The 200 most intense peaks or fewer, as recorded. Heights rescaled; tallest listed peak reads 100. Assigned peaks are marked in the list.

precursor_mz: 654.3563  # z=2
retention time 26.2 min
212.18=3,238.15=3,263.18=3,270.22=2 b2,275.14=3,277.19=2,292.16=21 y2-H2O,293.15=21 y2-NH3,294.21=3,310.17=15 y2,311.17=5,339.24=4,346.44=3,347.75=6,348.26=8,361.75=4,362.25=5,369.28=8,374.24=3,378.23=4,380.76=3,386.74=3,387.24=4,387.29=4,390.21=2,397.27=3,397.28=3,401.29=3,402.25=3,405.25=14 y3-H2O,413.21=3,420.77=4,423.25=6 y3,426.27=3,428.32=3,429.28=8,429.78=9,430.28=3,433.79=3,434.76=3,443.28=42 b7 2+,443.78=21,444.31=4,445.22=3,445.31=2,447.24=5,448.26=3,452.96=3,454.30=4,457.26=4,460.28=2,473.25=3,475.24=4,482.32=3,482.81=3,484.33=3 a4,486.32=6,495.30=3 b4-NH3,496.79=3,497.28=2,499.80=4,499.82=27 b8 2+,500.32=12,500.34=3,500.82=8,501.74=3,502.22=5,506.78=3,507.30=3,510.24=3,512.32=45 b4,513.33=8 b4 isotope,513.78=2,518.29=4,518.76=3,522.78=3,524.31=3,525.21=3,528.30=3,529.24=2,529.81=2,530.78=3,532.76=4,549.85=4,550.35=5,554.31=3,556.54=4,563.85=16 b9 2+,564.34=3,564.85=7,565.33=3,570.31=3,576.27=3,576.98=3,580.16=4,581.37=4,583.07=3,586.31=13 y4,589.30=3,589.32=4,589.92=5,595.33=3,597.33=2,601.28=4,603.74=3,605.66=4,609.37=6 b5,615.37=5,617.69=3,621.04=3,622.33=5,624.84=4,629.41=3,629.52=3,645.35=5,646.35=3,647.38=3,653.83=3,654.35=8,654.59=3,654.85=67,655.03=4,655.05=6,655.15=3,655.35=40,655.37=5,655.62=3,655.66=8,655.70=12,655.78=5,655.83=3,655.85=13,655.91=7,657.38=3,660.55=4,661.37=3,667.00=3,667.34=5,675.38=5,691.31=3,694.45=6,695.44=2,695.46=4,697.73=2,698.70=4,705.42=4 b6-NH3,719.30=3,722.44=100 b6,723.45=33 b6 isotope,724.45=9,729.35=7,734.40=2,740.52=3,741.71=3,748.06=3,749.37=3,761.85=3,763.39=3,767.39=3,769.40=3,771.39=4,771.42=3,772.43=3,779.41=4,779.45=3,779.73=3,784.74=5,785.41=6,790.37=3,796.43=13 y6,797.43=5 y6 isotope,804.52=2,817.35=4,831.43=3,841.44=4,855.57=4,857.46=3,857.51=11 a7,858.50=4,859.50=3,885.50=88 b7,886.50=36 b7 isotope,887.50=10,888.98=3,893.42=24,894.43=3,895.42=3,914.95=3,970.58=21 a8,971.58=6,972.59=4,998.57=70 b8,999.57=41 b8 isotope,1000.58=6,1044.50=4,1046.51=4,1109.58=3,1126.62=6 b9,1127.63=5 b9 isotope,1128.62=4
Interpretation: LRNQPIYIQY, 99%
Theoretical neutral mass: 1306.7034 Da
Precursor mass error: -4.1 ppm
Intensity explained: 45%
Protein's organism: Homo sapiens
Termini: one end was not made by the enzyme

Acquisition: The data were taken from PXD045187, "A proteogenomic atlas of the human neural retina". Sample source (organism): Homo sapiens. Conditions of this sample: material: neural retina; clinical group: healthy (no visual impairment). Proteins were proteolysed with chymotrypsin. MS/MS acquired on timsTOF Pro 2. The fragment scans are low resolution (about ±0.5 m/z).